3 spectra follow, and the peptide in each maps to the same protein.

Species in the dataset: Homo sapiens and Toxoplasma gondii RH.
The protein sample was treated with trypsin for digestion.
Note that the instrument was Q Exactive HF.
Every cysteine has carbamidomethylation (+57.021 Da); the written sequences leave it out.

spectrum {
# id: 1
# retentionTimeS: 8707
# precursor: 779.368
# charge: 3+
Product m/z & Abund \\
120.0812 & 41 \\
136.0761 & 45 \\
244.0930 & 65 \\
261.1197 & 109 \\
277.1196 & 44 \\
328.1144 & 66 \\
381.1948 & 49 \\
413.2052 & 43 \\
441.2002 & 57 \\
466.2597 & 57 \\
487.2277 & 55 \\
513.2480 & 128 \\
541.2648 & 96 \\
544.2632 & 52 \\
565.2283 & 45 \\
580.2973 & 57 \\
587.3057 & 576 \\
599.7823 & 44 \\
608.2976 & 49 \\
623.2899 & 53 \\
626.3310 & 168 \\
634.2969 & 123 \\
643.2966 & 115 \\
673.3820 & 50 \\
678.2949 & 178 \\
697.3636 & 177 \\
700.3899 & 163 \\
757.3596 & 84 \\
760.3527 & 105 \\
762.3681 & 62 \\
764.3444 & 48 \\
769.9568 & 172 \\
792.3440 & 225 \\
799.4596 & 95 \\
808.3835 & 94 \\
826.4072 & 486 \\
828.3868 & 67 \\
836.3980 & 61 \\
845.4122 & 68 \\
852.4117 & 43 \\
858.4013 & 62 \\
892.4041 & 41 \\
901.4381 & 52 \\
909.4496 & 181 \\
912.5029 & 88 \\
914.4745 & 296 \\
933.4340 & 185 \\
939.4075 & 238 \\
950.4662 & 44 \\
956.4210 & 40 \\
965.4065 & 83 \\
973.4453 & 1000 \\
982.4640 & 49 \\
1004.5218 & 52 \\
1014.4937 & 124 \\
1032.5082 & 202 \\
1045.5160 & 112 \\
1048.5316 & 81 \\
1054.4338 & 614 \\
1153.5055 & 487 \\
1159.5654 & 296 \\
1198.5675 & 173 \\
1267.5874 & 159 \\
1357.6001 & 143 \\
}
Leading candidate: FEVHIAEM[+15.9949]PQSIDASQYINQ (99%)
Identified fragments: 120.08 is imm(F), 136.08 is imm(Y), 244.09 is y2-NH3, 261.12 is y2, 277.12 is b2, 487.23 is b8++, 513.25 is b4, 541.26 is internal PQSID, 599.78 is b10++, 626.33 is b5, 634.30 is b11-H2O++, 643.30 is b11++, 697.36 is b6, 757.36 is b13++, 826.41 is b7, 836.40 is b15++, 909.45 is b8-CH4SO, 973.45 is b8, 1198.57 is b10, 1267.59 is b11-H2O

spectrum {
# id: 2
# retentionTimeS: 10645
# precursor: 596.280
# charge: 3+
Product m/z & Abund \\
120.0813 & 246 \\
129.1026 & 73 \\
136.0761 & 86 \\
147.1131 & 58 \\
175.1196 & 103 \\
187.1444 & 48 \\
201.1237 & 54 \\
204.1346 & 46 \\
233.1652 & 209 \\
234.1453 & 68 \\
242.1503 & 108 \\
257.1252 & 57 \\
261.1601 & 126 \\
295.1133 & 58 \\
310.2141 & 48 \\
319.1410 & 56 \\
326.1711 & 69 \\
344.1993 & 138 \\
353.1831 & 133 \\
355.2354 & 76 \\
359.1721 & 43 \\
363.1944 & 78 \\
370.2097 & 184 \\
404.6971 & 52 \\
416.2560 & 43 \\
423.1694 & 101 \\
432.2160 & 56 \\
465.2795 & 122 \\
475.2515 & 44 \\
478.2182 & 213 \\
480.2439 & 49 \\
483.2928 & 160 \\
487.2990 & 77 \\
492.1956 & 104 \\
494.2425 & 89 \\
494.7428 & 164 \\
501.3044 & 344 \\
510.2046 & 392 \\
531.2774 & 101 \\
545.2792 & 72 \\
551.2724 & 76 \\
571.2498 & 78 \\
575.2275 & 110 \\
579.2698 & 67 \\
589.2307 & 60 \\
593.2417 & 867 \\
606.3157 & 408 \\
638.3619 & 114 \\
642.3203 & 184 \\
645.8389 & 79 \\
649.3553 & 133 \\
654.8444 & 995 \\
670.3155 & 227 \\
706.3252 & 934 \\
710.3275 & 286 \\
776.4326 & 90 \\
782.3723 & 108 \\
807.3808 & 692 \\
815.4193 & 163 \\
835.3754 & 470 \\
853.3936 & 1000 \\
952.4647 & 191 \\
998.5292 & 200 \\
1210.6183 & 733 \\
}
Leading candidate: FM[+15.9949]QSPVEVFIDDESK (99%)
Identified fragments: 120.08 is imm(F), 129.10 is y1-H2O, 147.11 is y1, 234.15 is y2, 295.11 is b2, 326.17 is internal PVE, 359.17 is b3-CH4SO, 363.19 is y3, 423.17 is b3, 478.22 is y4, 492.20 is b4-H2O, 510.20 is b4, 575.23 is y5-H2O, 593.24 is y5, 706.33 is b6, 835.38 is b7, 853.39 is y7, 952.46 is y8

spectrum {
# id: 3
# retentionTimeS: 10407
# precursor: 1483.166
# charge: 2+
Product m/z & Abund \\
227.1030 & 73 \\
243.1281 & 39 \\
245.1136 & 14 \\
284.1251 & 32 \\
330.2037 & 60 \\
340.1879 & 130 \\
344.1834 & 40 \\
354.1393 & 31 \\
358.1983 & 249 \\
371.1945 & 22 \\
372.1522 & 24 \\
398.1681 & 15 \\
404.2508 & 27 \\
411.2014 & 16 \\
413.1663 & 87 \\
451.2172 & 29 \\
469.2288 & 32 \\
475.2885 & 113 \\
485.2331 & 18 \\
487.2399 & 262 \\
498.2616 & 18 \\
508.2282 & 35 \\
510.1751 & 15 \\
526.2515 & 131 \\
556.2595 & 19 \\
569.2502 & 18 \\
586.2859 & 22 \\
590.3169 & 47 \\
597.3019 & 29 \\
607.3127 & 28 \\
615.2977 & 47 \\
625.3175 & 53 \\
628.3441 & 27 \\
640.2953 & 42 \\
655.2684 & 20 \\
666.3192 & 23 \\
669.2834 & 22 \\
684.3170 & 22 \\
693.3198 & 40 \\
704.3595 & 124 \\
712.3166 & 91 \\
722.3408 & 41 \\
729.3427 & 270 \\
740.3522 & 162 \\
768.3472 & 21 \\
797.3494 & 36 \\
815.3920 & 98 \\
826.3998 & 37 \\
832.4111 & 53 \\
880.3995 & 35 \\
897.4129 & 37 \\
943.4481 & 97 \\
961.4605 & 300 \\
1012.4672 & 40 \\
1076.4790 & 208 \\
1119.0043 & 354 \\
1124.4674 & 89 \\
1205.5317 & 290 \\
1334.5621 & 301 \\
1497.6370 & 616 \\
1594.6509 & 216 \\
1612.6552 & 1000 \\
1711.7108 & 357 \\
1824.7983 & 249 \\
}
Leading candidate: [+42.0106]-TTLEQNPADELVDYEEDEQNDAKEK (99%)
Identified fragments: 227.10 is b2-H2O, 245.11 is b2, 284.13 is internal PAD, 330.20 is a3, 340.19 is b3-H2O, 344.18 is internal TLE, 354.14 is internal EQN-H2O, 358.20 is b3, 371.19 is internal LEQ, 372.15 is internal EQN, 398.17 is internal NPAD, 404.25 is y3, 411.20 is internal QNPA, 413.17 is internal PADE, 469.23 is b4-H2O, 475.29 is y4, 485.23 is internal LEQN, 487.24 is b4, 526.25 is internal PADEL, 590.32 is y5, 615.30 is b5, 625.32 is internal PADELV, 704.36 is y6, 712.32 is b6-NH3, 729.34 is b6, 815.39 is y7-NH3, 826.40 is b7, 832.41 is y7, 880.40 is b8-NH3, 943.45 is y8-H2O, 961.46 is y8, 1012.47 is b9, 1076.48 is y9, 1119.00 is y19++, 1124.47 is b10-NH3, 1205.53 is y10, 1334.56 is y11, 1497.64 is y12, 1594.65 is y13-H2O, 1612.66 is y13, 1711.71 is y14, 1824.80 is y15

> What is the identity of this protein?
RNA helicase (BN1205_037430, B9Q0C6, Toxoplasma gondii).

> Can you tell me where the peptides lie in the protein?
TTLEQNPADELVDYEEDEQNDAKEK (2-26), FMQSPVEVFIDDESK (250-264), FEVHIAEMPQSIDASQYINQ (415-434).

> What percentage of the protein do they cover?
A total of 60 of 434 residues (14%).